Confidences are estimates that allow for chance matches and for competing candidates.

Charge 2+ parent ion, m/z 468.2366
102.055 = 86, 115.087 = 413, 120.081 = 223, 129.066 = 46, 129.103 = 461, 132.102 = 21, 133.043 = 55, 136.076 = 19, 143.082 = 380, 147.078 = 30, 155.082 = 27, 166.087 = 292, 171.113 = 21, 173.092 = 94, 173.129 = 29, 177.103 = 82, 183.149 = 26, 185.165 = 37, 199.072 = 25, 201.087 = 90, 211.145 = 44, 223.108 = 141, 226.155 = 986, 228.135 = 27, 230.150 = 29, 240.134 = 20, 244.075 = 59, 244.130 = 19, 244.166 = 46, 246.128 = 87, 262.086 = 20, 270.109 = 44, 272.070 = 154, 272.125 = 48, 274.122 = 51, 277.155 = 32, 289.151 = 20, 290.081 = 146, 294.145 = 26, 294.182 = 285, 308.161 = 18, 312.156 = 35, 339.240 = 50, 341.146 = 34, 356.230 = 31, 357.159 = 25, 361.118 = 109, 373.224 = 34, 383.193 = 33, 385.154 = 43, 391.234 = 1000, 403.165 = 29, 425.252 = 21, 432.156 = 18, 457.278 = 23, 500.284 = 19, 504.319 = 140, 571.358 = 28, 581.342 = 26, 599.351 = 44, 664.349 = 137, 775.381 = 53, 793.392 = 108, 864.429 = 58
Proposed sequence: AAEC[+57.0215]LPKF
How sure: confident, 99%
Calculated monoisotopic mass: 934.4582 Da | Mass error: +0.4 ppm | Intensity explained: 77% | Bond coverage: 7 of 7 | Source protein: NADH dehydrogenase [ubiquinone] iron-sulfur protein 3, mitochondrial (nuo-2, Q86NC2) | Neutral mass: 934.459 Da
Peak assignments: y1 at 166.087, y2 at 294.182, y3 at 391.234, y4 at 504.319, y5 at 664.349, y6 at 793.392, y7 at 864.429, b2 at 143.082, b3 at 272.125, b4 at 432.156, y2-NH3 at 277.155, y3-H2O at 373.224, y6-H2O at 775.381, a2 at 115.087, a3 at 244.130, int AE-CO at 173.092, int LP-CO at 183.149, int AE at 201.087, int LP at 211.145, int PK at 226.155, int C[+57.0215]L-CO at 246.128, int EC[+57.0215]-CO at 262.086, int EC[+57.0215]-H2O at 272.070, int C[+57.0215]L at 274.122, int EC[+57.0215] at 290.081, int LPK at 339.240, int AEC[+57.0215] at 361.118, int EC[+57.0215]L-H2O at 385.154, int EC[+57.0215]L at 403.165, imm E at 102.055, imm F at 120.081, imm C(cam) at 133.043

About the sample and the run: Sample species: Caenorhabditis elegans. Conditions of this sample: strain: syp-4::ha(ie29); gfp::cosa-1(meIs8); genotype: HA-tagged SYP-4, GFP-tagged COSA-1; material: meiotic nuclei from germline; time: young adult (48 hours after L1); medium: peptone-enriched nematode growth medium with E. coli OP50; treatment: bait: anti-HA antibody (SYP-4::HA); extract: anti-HA immunoprecipitation, in-gel digestion. Proteolytic enzyme: chymotrypsin.